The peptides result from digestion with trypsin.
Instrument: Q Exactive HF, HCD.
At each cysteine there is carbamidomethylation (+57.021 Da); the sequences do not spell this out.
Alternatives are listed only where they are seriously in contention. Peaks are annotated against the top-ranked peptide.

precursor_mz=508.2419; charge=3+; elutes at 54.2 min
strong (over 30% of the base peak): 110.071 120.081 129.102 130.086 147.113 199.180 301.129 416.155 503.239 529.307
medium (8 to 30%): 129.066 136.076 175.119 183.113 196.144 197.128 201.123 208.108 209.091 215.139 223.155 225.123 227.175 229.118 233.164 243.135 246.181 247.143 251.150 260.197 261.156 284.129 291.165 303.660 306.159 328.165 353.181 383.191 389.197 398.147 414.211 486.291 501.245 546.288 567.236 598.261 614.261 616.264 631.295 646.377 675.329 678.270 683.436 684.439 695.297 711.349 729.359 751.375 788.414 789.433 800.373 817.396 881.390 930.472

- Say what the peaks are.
  y1 +R (175.119) | y2 +M (306.159) | y4 +NM[Oxidation] (567.236) | y5 +Q (695.297) | y7 +SV (881.390) | b2 +LD (229.118) | b6 (729.359) | y3-64 (389.197) | y4-64 (503.239) | y5-64 (631.295) | y5-17 (678.270) | y7-64 (817.396) | b6-18 (711.349) | a2 (201.123) | imm H (110.071) | imm Y (136.076)

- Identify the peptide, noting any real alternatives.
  {"LDYHISVQNM[Oxidation]MR": 0.90, "LDYHISVQNMM[Oxidation]R": 0.05}

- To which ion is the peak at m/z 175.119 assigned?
  The annotation at m/z 175.119 is y1, which stands for the last residue (R), charge 1+.